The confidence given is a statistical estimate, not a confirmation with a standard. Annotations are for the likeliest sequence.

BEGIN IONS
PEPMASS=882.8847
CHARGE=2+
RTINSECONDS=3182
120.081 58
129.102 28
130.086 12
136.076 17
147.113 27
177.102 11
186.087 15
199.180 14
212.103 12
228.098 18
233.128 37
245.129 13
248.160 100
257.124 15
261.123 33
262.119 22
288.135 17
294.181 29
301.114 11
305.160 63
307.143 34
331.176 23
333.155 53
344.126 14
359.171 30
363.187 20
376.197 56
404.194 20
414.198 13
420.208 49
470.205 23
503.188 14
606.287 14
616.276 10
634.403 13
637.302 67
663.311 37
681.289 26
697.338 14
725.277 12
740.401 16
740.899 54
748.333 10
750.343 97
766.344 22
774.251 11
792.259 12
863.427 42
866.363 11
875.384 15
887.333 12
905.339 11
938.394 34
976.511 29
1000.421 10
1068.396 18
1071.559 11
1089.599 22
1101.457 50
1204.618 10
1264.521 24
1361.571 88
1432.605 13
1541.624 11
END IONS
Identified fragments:
ion	m/z
imm F	120.081
y1-H2O	129.102
y1-NH3	130.086
imm Y	136.076
y1	147.113
b3	186.087
int(GGF)	262.119
y2	294.181
a4	305.160
b4	333.155
int(PMD)	344.126
a5	376.197
b5	404.194
y5	637.302
y11++	681.289
int(PYYGDE)	725.277
y6-H2O	748.333
y6	766.344
y8	938.394
y9	1101.457
y10	1264.521
y11	1361.571
y12	1432.605
First choice: AGGFAPYYGDEPMDFK, probability 99%
Modifications: none
Monoisotopic mass: 1763.7501 Da
Error: +2.7 ppm
Bond coverage: 10 of 15
Protein match: Collagen alpha-1(III) chain (COL3A1, P02461)
Species: Homo sapiens
Order taken from the database: A1-G3, G9-D10, P12-D14

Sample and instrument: This sample is of Homo sapiens origin. Digestion enzyme: trypsin. Note that the data were acquired on Q Exactive HF with HCD fragmentation.